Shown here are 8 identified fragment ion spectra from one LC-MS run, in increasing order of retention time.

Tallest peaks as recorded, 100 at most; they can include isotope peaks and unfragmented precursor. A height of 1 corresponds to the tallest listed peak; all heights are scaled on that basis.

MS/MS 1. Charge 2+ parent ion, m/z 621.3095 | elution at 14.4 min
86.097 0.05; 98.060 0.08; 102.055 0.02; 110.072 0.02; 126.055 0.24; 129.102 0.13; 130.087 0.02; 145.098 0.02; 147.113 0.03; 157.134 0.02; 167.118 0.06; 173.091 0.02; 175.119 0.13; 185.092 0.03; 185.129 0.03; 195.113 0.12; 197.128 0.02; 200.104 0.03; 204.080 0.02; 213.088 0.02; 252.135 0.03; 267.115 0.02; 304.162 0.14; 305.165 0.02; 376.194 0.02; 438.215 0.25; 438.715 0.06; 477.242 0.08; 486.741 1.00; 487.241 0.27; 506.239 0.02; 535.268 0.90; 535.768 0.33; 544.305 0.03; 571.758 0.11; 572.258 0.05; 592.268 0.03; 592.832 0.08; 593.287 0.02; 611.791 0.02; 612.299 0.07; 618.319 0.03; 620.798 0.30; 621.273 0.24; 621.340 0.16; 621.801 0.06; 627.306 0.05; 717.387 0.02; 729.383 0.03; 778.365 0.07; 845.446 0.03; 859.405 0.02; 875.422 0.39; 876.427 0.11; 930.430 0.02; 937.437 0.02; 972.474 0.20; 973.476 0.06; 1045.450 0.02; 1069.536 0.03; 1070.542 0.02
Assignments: a2 = 145.098 | internal PP-CO = 167.118 | b2 = 173.091 | y1 = 175.119 | internal PS = 185.092 | internal PP = 195.113 | b3-H2O = 252.135 | y3 = 376.194 | y8++ = 438.215 | y8++ M+1 = 438.715 | y4 = 477.242 | y9++ = 486.741 | y9++ M+1 = 487.241 | y10++ = 535.268 | y10++ M+1 = 535.768 | y5 = 592.268 | precursor-H2O++ = 612.299 | y7 = 778.365 | y8 = 875.422 | y8 M+1 = 876.427 | y9 = 972.474 | y9 M+1 = 973.476 | y10 = 1069.536 | y10 M+1 = 1070.542
Possible identities:
- ATPPPSVDTSNR (near certain, 99%)
Elemental formula: C51H84N16O20
Precursor mass error: -0.3 ppm

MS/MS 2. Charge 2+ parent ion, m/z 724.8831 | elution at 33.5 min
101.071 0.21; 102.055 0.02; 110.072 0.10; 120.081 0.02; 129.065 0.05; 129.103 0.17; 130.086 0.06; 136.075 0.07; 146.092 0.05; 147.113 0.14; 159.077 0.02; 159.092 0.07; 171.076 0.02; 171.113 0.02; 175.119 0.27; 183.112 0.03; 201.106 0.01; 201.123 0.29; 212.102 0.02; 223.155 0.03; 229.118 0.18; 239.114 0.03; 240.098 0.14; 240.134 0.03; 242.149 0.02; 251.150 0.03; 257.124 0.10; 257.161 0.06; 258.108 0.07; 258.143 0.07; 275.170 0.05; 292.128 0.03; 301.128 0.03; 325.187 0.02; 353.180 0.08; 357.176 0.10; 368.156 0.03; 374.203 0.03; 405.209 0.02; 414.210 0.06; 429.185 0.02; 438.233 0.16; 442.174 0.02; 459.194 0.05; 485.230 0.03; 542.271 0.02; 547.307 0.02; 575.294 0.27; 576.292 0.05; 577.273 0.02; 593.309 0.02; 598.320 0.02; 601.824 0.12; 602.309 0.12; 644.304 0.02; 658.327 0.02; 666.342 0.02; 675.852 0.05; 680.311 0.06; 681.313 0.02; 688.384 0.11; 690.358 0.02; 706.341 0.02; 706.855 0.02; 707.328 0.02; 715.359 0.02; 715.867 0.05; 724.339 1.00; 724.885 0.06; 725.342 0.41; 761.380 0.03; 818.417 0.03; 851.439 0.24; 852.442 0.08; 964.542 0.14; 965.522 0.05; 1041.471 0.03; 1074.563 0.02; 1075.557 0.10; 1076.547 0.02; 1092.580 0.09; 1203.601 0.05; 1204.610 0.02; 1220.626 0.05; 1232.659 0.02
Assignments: Q immonium = 101.071 | E immonium = 102.055 | H immonium = 110.072 | y1-H2O = 129.103 | y1-NH3 = 130.086 | Y immonium = 136.075 | y1 = 147.113 | a2 = 201.123 | internal IH-CO = 223.155 | b2 = 229.118 | internal EQ-H2O = 240.098 | internal QL = 242.149 | internal IH = 251.150 | internal QQ = 257.124 | y2-H2O = 257.161 | internal EQ = 258.108 | y2-NH3 = 258.143 | y2 = 275.170 | internal YQ = 292.128 | internal HY = 301.128 | b3 = 357.176 | internal QLY = 405.209 | internal YIH = 414.210 | internal HYQ = 429.185 | y3 = 438.233 | b4 = 485.230 | internal IHYQ = 542.271 | y4 = 575.294 | y4 M+1 = 576.292 | internal YIHY = 577.273 | b5 = 598.320 | y9-NH3++ = 602.309 | y10-H2O++ = 666.342 | y5 = 688.384 | precursor-H2O++ = 715.867 | b6 = 761.380 | y6 = 851.439 | y6 M+1 = 852.442 | y8-NH3 = 1075.557 | y8 = 1092.580 | y9-NH3 = 1203.601 | y9-NH3 M+1 = 1204.610 | y9 = 1220.626
Possible identities:
- VEQQLYIHYQK (near certain, 99%)
Elemental formula: C67H101N17O19
Precursor mass error: +3.9 ppm

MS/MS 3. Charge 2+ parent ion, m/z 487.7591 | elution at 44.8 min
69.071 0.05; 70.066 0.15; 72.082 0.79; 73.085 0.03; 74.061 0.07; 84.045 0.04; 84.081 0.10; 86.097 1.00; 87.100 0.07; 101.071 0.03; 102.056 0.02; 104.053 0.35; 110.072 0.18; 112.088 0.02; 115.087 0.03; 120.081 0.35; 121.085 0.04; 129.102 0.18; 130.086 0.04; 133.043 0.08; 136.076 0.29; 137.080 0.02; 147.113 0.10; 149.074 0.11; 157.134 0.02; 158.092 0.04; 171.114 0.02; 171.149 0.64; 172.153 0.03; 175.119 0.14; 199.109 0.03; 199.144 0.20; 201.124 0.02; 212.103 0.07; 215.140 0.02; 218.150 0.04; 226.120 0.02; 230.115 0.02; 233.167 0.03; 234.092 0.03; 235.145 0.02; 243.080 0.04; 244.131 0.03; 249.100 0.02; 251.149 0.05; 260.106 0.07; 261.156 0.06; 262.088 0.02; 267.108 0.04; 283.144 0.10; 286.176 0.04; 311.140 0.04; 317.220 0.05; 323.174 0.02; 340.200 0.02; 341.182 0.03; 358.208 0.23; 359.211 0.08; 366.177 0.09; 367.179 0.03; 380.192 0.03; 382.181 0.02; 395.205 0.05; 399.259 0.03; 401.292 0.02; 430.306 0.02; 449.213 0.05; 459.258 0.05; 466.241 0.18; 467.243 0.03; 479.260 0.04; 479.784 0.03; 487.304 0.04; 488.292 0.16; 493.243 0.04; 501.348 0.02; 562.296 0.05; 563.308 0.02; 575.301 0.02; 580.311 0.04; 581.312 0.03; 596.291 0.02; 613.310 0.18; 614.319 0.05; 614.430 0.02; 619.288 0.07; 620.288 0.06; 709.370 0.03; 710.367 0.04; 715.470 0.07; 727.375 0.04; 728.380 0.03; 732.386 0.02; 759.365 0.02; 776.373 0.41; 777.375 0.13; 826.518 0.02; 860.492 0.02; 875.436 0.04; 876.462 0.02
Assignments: V immonium = 72.082 | V immonium M+1 = 73.085 | R-NH3 immonium = 112.088 | F immonium = 120.081 | F immonium M+1 = 121.085 | Y immonium = 136.076 | Y immonium M+1 = 137.080 | y1-NH3 = 158.092 | a2 = 171.149 | a2 M+1 = 172.153 | y1 = 175.119 | b2 = 199.144 | internal YF-CO = 283.144 | internal YF = 311.140 | y3 = 395.205 | y4-NH3 = 449.213 | y4 = 466.241 | y4 M+1 = 467.243 | b5 = 580.311 | b5 M+1 = 581.312 | y5 = 613.310 | y5 M+1 = 614.319 | y6 = 776.373 | y6 M+1 = 777.375 | y7 = 875.436
Possible identities:
- VVYFAGYR (near certain, 99%)
Elemental formula: C48H67N11O11
Precursor mass error: +1.5 ppm
Looks chimeric with: VEHLTFIC(cam)TPNK, charge 3, m/z 486.92; its peaks: y1 = 147.113 | y2 = 261.156 | y3 = 358.208 | b3 = 366.177 | y4 = 459.258 | b4 = 479.260 | y5 = 619.288 | b6 = 727.375

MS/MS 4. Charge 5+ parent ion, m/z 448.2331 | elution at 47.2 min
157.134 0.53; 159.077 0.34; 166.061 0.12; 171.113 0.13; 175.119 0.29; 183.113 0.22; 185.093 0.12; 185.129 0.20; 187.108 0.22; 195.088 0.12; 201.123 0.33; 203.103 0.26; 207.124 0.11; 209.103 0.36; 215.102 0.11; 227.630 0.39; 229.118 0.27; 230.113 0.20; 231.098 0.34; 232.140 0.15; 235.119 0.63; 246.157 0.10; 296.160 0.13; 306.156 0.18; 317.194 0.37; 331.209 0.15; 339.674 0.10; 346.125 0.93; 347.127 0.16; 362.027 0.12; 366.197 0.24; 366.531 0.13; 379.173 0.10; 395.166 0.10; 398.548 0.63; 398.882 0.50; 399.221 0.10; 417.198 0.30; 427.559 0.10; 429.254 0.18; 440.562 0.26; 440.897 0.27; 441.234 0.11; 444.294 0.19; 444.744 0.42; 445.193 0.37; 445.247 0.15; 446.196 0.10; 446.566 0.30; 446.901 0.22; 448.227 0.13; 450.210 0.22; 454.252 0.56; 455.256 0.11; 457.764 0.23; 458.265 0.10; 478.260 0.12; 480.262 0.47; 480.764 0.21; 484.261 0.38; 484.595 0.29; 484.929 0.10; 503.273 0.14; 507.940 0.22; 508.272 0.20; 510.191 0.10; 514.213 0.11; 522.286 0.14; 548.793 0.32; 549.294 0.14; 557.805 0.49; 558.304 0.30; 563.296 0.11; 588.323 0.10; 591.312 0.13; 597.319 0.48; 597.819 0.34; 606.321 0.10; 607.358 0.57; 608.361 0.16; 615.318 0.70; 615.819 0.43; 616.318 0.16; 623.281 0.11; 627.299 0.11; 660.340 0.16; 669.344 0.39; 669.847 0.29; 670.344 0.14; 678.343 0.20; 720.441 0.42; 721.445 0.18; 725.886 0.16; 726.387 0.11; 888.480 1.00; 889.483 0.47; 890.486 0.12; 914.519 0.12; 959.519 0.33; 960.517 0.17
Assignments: internal AL-CO = 157.134 | internal SA = 159.077 | internal LG = 171.113 | y1 = 175.119 | internal LS-H2O = 183.113 | internal SP = 185.093 | internal AL = 185.129 | internal DV-CO = 187.108 | internal LS = 201.123 | a2 = 203.103 | internal PH-CO = 207.124 | internal HA = 209.103 | internal DV = 215.102 | y4++ = 227.630 | internal SAA = 230.113 | b2 = 231.098 | internal PH = 235.119 | y2 = 246.157 | y5++ = 296.160 | internal PHA = 306.156 | y3 = 317.194 | y6++ = 339.674 | b3 = 346.125 | b3 M+1 = 347.127 | y10+++ = 366.197 | y10+++ M+1 = 366.531 | internal GSPH = 379.173 | y11+++ = 398.548 | y11+++ M+1 = 398.882 | a4 = 417.198 | y12+++ = 427.559 | y8++ = 444.744 | b4 = 445.193 | y8++ M+1 = 445.247 | b4 M+1 = 446.196 | y13+++ = 446.566 | y13+++ M+1 = 446.901 | y4 = 454.252 | y4 M+1 = 455.256 | y9++ = 480.262 | y9++ M+1 = 480.764 | y14+++ = 484.261 | y14+++ M+1 = 484.595 | y14+++ M+2 = 484.929 | y15+++ = 507.940 | y15+++ M+1 = 508.272 | y10++ = 548.793 | y10++ M+1 = 549.294 | y5 = 591.312 | y11++ = 597.319 | y11++ M+1 = 597.819 | b6-H2O = 627.299 | y13++ = 669.344 | y13++ M+1 = 669.847 | y13++ M+2 = 670.344 | y6 = 678.343 | y14++ = 725.886 | y14++ M+1 = 726.387 | y8 = 888.480 | y8 M+1 = 889.483 | y8 M+2 = 890.486 | y9 = 959.519 | y9 M+1 = 960.517
Possible identities:
- TEDVLSAALGSPHAPLSHHAAR (near certain, 99%)
Elemental formula: C96H153N31O31
Precursor mass error: -2.6 ppm

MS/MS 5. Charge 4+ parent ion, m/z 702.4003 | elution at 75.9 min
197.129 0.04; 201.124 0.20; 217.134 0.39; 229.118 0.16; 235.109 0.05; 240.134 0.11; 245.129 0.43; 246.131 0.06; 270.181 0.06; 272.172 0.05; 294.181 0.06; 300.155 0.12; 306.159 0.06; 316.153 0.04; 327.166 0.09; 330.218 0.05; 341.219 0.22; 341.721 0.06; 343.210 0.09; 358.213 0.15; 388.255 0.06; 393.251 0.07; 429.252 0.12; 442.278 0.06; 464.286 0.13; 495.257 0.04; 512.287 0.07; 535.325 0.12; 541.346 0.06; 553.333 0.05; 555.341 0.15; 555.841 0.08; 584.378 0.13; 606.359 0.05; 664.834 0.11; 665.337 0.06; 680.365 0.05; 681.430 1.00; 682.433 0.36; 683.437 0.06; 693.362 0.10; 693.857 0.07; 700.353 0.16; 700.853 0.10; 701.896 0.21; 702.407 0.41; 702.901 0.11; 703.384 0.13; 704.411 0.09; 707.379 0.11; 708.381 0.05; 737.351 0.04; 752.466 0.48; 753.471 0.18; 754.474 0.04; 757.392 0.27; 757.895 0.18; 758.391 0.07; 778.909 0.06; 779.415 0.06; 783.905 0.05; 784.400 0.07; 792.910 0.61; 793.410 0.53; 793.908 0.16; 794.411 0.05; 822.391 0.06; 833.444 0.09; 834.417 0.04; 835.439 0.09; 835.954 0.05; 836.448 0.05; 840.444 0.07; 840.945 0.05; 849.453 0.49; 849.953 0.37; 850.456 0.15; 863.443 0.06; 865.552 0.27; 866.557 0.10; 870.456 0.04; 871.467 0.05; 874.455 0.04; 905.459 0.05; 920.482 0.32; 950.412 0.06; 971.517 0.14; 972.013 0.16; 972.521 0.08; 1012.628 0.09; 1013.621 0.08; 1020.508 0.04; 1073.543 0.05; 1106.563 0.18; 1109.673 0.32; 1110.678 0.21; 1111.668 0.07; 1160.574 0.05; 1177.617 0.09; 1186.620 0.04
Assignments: internal PV = 197.129 | y2-NH3 = 201.124 | internal PF-CO = 217.134 | internal PAA = 240.134 | internal PF = 245.129 | internal PF M+1 = 246.131 | internal VVA = 270.181 | internal PPV = 294.181 | internal PAAS = 327.166 | y7++ = 341.219 | y7++ M+1 = 341.721 | internal LPF = 358.213 | y4 = 388.255 | internal PPVV = 393.251 | internal ALPF = 429.252 | internal PPVVA = 464.286 | b6-NH3 = 495.257 | b6 = 512.287 | internal PPVVAA = 535.325 | y11++ = 555.341 | y11++ M+1 = 555.841 | y6 = 584.378 | y7 = 681.430 | y7 M+1 = 682.433 | y7 M+2 = 683.437 | b14++ = 693.362 | y8 = 752.466 | y8 M+1 = 753.471 | y8 M+2 = 754.474 | b15++ = 757.392 | b15++ M+1 = 757.895 | b15++ M+2 = 758.391 | b16-H2O++ = 783.905 | b16-NH3++ = 784.400 | b16++ = 792.910 | b16++ M+1 = 793.410 | b16++ M+2 = 793.908 | b16++ M+3 = 794.411 | b17-H2O++ = 840.444 | b17-H2O++ M+1 = 840.945 | b17++ = 849.453 | b17++ M+1 = 849.953 | b17++ M+2 = 850.456 | y9 = 865.552 | y9 M+1 = 866.557 | b19++ = 971.517 | b19++ M+1 = 972.013 | b19++ M+2 = 972.521 | y10 = 1012.628 | y11 = 1109.673 | y11 M+1 = 1110.678
Possible identities:
- GKPAASPAPQHLTEQALPFIAPPVVAAK (very likely, 90%)
Elemental formula: C130H208N34O35
Precursor mass error: +6.4 ppm

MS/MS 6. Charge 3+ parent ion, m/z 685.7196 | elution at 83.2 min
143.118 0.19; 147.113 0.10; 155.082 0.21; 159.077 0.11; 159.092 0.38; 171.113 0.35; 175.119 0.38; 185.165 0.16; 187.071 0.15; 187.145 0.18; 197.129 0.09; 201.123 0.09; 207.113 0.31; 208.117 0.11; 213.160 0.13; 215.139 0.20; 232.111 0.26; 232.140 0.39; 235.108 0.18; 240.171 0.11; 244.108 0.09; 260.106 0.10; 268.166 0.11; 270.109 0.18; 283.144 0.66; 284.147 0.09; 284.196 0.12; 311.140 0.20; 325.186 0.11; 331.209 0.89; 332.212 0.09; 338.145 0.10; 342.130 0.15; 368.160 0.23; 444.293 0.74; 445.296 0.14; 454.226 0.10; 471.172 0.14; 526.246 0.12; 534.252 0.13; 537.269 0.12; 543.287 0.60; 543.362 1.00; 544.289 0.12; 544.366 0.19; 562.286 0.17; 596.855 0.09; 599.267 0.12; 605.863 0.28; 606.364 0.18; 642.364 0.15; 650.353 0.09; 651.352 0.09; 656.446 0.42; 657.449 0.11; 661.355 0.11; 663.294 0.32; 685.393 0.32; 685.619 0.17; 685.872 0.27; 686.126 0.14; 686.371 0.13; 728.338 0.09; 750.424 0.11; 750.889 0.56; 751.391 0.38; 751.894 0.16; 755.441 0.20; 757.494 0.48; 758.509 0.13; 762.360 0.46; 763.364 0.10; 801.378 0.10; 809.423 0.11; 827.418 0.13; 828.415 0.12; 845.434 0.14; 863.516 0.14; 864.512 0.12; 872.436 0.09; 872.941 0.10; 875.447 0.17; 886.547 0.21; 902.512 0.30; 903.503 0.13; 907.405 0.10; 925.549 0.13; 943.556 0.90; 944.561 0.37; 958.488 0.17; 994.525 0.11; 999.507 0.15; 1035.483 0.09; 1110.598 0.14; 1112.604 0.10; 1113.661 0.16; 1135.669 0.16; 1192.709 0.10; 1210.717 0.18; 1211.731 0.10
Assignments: a2 = 143.118 | internal PG = 155.082 | internal TG = 159.077 | b2 = 171.113 | y1 = 175.119 | internal LV-CO = 185.165 | internal GE = 187.071 | internal LT-CO = 187.145 | internal LT-H2O = 197.129 | internal LV = 213.160 | internal LT = 215.139 | y2 = 232.140 | internal PGI = 268.166 | b3 = 284.196 | internal PGIG = 325.186 | y3 = 331.209 | y3 M+1 = 332.212 | y4 = 444.293 | y4 M+1 = 445.296 | internal PGIGE = 454.226 | y5 = 543.362 | y5 M+1 = 544.366 | y12-H2O++ = 596.855 | y12++ = 605.863 | y12++ M+1 = 606.364 | y6 = 656.446 | y6 M+1 = 657.449 | y15++ = 750.424 | y7 = 757.494 | b9-H2O = 827.418 | b9-H2O M+1 = 828.415 | b9 = 845.434 | y9-H2O = 925.549 | y9 = 943.556 | y9 M+1 = 944.561 | b11 = 999.507 | b12 = 1112.604 | y11 = 1113.661 | y12-H2O = 1192.709 | y12 = 1210.717 | y12 M+1 = 1211.731
Possible identities:
- VALTGNTTSPGIGETLVLVGR (near certain, 99%)
Elemental formula: C89H155N25O30
Precursor mass error: -0.1 ppm
Looks chimeric with: FYGWPEDEKFLVPDGVR, charge 3, m/z 685.34; its peaks: b2 = 311.140 | b3 = 368.160 | y5 = 543.287 | y7 = 755.441 | y8 = 902.512

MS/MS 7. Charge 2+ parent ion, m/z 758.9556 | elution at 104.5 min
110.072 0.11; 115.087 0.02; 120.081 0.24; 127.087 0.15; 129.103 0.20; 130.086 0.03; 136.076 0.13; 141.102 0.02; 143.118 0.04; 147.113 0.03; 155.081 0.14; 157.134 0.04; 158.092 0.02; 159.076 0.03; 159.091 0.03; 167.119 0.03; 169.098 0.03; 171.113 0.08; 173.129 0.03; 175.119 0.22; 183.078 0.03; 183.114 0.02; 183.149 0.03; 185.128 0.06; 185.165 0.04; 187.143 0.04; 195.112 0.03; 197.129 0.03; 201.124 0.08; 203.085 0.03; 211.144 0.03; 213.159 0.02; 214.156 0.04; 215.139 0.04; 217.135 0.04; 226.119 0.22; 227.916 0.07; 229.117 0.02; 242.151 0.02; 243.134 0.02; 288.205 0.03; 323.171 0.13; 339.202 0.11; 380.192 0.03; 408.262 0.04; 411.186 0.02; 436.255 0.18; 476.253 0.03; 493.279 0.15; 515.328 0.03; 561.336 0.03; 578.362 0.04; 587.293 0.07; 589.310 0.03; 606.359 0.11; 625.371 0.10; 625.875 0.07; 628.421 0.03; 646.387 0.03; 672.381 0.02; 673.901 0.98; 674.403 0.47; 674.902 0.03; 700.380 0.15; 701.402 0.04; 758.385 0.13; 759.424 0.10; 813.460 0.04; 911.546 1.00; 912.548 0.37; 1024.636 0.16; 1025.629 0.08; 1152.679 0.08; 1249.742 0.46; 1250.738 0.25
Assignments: internal GP-CO = 127.087 | a2 = 143.118 | internal GP = 155.081 | y1-NH3 = 158.092 | W immonium = 159.091 | internal PP-CO = 167.119 | b2 = 171.113 | y1 = 175.119 | internal LP-CO = 183.149 | internal PP = 195.112 | internal LP = 211.144 | internal QL-CO = 214.156 | internal PQ = 226.119 | internal QL = 242.151 | internal PPQ = 323.171 | internal PQL = 339.202 | internal GPPQ = 380.192 | internal PPQL = 436.255 | b5-NH3 = 476.253 | b5 = 493.279 | y5 = 515.328 | a6 = 578.362 | b6 = 606.359 | y11++ = 625.371 | y11++ M+1 = 625.875 | y12++ = 673.901 | y12++ M+1 = 674.403 | y12++ M+2 = 674.902 | y6 = 701.402 | y8 = 911.546 | y8 M+1 = 912.548 | y9 = 1024.636 | y10 = 1152.679 | y11 = 1249.742 | y11 M+1 = 1250.738
Possible identities:
- LGPPQLPLWAAVVR (near certain, 99%)
Elemental formula: C73H117N19O16
Precursor mass error: +2.7 ppm

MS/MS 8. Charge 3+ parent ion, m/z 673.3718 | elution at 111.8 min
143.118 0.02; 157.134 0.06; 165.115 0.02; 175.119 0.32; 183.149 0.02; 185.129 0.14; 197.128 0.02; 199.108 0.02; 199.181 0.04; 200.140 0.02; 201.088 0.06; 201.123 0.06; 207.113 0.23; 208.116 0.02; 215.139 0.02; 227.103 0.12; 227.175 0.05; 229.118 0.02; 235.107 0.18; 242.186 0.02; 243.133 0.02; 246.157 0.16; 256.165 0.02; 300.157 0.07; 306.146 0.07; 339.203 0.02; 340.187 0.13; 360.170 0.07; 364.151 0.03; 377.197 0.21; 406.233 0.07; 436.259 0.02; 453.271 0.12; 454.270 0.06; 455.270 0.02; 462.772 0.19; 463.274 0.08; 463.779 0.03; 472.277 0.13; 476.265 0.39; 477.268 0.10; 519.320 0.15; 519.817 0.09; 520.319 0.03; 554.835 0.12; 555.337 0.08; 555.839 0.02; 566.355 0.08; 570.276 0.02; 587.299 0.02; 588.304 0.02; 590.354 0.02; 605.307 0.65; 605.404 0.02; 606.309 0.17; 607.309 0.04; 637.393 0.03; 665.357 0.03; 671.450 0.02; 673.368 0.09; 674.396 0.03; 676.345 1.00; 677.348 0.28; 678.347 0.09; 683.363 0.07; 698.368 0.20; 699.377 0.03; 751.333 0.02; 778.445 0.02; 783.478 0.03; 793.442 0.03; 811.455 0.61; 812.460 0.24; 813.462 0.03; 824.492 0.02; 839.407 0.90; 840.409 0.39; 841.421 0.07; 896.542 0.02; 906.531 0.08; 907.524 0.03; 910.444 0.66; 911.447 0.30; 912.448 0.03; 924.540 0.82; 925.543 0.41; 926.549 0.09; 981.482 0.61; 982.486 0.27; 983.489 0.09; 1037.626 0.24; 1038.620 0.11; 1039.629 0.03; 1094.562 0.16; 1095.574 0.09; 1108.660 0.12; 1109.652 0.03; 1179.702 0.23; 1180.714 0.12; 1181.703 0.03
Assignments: internal LA-CO = 157.134 | y1 = 175.119 | internal LA = 185.129 | internal LT-H2O = 197.128 | internal EP-CO = 199.108 | internal LL-CO = 199.181 | internal AE = 201.088 | internal EV-CO = 201.123 | internal AY-CO = 207.113 | internal AY-CO M+1 = 208.116 | internal LT = 215.139 | internal EP = 227.103 | internal LL = 227.175 | internal EV = 229.118 | internal AY = 235.107 | b2 = 242.186 | internal EL = 243.133 | y2 = 246.157 | internal LAA = 256.165 | internal AEV = 300.157 | internal AAY = 306.146 | internal PEL = 340.187 | y3-NH3 = 360.170 | internal YAE = 364.151 | y3 = 377.197 | b7++ = 406.233 | internal PELL = 453.271 | internal PELL M+1 = 454.270 | internal PELL M+2 = 455.270 | b8++ = 462.772 | b8++ M+1 = 463.274 | b8++ M+2 = 463.779 | b4 = 472.277 | y4 = 476.265 | y4 M+1 = 477.268 | b9++ = 519.320 | b10++ = 554.835 | b10++ M+1 = 555.337 | b10++ M+2 = 555.839 | internal PELLL = 566.355 | y5-H2O = 587.299 | b11++ = 590.354 | y5 = 605.307 | y5 M+1 = 606.309 | y5 M+2 = 607.309 | internal PELLLA = 637.393 | precursor+++ = 673.368 | y6 = 676.345 | y6 M+1 = 677.348 | y6 M+2 = 678.347 | b6 = 698.368 | b6 M+1 = 699.377 | b7-H2O = 793.442 | b7 = 811.455 | b7 M+1 = 812.460 | b7 M+2 = 813.462 | y7 = 839.407 | y7 M+1 = 840.409 | a8 = 896.542 | b8-H2O = 906.531 | y8 = 910.444 | y8 M+1 = 911.447 | y8 M+2 = 912.448 | b8 = 924.540 | b8 M+1 = 925.543 | b8 M+2 = 926.549 | y9 = 981.482 | y9 M+1 = 982.486 | y9 M+2 = 983.489 | b9 = 1037.626 | y10 = 1094.562 | y10 M+1 = 1095.574 | b10 = 1108.660 | b11 = 1179.702 | b11 M+1 = 1180.714
Possible identities:
- KLTEPELLLAAYAEVMAR (near certain, 99%)
Elemental formula: C91H152N22O27S
Precursor mass error: +0.9 ppm

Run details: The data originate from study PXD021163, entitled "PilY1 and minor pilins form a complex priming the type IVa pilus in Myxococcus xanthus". The sample material stems from Myxococcus xanthus DK 1622. Sample details: strain: DK1622 derivative. Digest: trypsin. The mass spectrometer used for acquisition was Q Exactive.